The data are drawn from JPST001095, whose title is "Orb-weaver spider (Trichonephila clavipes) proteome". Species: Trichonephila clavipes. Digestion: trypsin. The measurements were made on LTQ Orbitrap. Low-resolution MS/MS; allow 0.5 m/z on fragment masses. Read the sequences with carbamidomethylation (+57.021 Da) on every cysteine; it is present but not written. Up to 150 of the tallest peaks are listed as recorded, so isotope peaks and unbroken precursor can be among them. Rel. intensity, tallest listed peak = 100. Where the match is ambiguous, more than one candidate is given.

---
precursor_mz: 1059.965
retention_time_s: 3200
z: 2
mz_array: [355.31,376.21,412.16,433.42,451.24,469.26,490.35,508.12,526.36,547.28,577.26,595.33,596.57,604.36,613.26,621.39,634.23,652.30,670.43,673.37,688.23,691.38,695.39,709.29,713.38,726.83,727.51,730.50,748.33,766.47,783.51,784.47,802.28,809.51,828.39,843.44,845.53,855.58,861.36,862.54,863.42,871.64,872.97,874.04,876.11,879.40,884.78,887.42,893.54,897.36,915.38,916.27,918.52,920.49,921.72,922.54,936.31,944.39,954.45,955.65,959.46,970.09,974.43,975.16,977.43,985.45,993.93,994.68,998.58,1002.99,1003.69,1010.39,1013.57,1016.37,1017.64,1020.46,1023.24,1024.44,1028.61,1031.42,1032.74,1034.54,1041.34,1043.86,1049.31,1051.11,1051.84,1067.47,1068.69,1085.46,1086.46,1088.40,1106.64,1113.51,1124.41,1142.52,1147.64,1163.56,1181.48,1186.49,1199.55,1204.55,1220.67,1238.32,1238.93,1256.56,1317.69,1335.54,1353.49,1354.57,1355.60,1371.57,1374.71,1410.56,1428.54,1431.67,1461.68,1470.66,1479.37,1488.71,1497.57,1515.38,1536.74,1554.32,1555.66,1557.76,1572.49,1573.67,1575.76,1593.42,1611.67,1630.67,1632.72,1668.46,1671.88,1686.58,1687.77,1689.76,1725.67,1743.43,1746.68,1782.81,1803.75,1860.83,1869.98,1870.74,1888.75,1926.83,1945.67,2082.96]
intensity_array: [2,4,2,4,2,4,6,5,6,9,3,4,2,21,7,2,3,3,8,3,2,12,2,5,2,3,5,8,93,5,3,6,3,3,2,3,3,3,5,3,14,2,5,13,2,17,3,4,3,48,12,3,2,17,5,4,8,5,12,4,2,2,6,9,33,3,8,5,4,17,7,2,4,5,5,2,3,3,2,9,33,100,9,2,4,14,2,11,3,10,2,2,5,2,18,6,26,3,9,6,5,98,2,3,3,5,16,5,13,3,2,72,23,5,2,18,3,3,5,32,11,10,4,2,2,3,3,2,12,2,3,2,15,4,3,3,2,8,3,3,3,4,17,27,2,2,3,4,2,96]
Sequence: GGGSGGGGGSGGGLGLGGGDGSGGGGGSGR - 0.99
Elemental formula: C78H127N33O37 | Calculated mass: 2117.9071 Da | Share of listed intensity explained: 69% | Cleavages seen: 25 of 29 | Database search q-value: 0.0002 | Taxon: Trichonephila clavipes | Observed mass: 2117.915 Da | Stretches of unproven order: G27-R30
Ions assigned:
355.31  b6-H2O
376.21  y4
412.16  b7-H2O
469.26  b8-H2O
490.35  y6
526.36  b9-H2O
547.28  y7
604.36  y8
613.26  b10-H2O
670.43  b11-H2O
673.37  y9-H2O
688.23  b11
691.38  y9
748.33  y10
784.47  b13-H2O
802.28  b13
863.42  y11
874.04  y24²⁺
887.42  a14
897.36  b14-H2O
915.38  b14
916.27  b14 13C
920.49  y12
954.45  b15-H2O
959.46  y13-H2O
974.43  y27²⁺
977.43  y13
1002.99  y28²⁺
1016.37  y14-H2O
1031.42  y29²⁺
1034.54  y14
1051.11  precursor-H2O²⁺
1067.47  b16-H2O
1085.46  b16
1086.46  b16 13C
1124.41  b17-H2O
1142.52  b17
1147.64  y15
1181.48  b18-H2O
1186.49  y16-H2O
1199.55  b18
1204.55  y16
1256.56  b19
1317.69  y17
1353.49  b20-H2O
1354.57  b20-H2O 13C
1371.57  b20
1374.71  y18
1410.56  b21-H2O
1428.54  b21
1431.67  y19
1470.66  y20-H2O
1488.71  y20
1497.57  b22-H2O
1557.76  y21-H2O
1575.76  y21
1611.67  b24-H2O
1632.72  y22
1689.76  y23
1725.67  b26-H2O
1782.81  b27-H2O
1803.75  y25
1860.83  y26
1926.83  b29-H2O